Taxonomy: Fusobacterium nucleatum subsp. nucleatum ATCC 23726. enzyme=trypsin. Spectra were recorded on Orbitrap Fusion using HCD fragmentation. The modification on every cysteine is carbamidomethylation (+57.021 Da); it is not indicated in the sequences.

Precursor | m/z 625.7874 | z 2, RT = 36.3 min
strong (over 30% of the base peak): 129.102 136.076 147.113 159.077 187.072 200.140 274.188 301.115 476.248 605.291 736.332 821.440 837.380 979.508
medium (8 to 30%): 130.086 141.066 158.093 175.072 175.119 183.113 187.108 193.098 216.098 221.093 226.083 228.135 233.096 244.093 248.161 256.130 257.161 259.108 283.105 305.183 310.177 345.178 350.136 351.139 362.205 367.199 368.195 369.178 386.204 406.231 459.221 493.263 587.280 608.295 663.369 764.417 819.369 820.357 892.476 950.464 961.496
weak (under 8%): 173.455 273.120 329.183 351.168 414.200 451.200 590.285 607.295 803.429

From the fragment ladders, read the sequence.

The 2+ precursor at m/z 625.7874 corresponds to a neutral mass of 1249.560 Da.

We read the y series from the C-terminus, starting from water plus a proton (19.018):
y1 147.113: +128.095 = K
y2 248.161: +101.048 = T
y3 362.205: +114.044 = N
y4 476.248: +114.043 = N
y5 605.291: +129.043 = E
y6 736.332: +131.041 = M
y7 837.380: +101.048 = T
y8 950.464: +113.084 = L/I
Step from the final y ion to the whole peptide (MH+): 300.10 = a gap that could be H + Y, or N + W

We read the b series from the N-terminus, starting from a proton (1.007):
b? 187.072: +186.065 = a gap that could be W, or A + D, or E + G
b? 301.115: +114.043 = N
b? 414.200: +113.085 = L/I

So far the sequence reads (186.065 Da)NLTMENNTK, with masses in place of the unread parts. Read L as L or I.

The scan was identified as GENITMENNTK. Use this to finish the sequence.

GE weighs 186.064, for the gap of 186.065.
Total: 1249.561 Da calculated, 1249.560 Da from the precursor.

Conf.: high, 99%
Ions assigned:
- 129.102: y1-H2O
- 130.086: y1-NH3
- 147.113: y1
- 159.077: a2
- 187.072: b2
- 200.140: int NI-CO
- 216.098: int NT
- 226.083: int EN-H2O
- 228.135: int NI
- 233.096: int TM
- 244.093: int EN
- 248.161: y2
- 273.120: a3
- 283.105: b3-H2O
- 301.115: b3
- 329.183: int NIT
- 345.178: y3-NH3
- 362.205: y3
- 386.204: a4
- 414.200: b4
- 459.221: y4-NH3
- 476.248: y4
- 587.280: y5-H2O
- 605.291: y5
- 736.332: y6
- 819.369: y7-H2O
- 820.357: y7-NH3
- 837.380: y7
- 950.464: y8